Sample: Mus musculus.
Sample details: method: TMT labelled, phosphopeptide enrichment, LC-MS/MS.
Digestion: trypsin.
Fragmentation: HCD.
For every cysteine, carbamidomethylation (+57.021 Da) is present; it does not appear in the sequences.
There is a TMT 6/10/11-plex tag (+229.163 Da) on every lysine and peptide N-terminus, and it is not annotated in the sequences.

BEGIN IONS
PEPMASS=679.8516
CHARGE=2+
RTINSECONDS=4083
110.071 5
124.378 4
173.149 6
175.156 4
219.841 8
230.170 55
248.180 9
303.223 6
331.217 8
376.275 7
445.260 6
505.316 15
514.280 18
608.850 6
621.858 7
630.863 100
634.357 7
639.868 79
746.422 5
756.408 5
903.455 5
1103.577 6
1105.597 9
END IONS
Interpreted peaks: 230.170 cleaved tag, 303.223 a1, 331.217 b1, 376.275 y1, 445.260 b2, 505.316 y2, 514.280 b3-H3PO4, 630.863 precursor-H3PO4²⁺, 634.357 y3, 756.408 b5-H3PO4
First choice: TNS[Phospho]LEEK
Confidence: very high, 99%
Could also be: none
Modifications: phosphorylation on S3 | Chemical formula: C49[13C]8H98N11[15N]2O22P | Precursor error: -0.7 ppm | Matched intensity: 60% | Backbone bonds with an ion: 5 of 6 | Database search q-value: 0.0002 | Residues the ladder does not order: S3-L4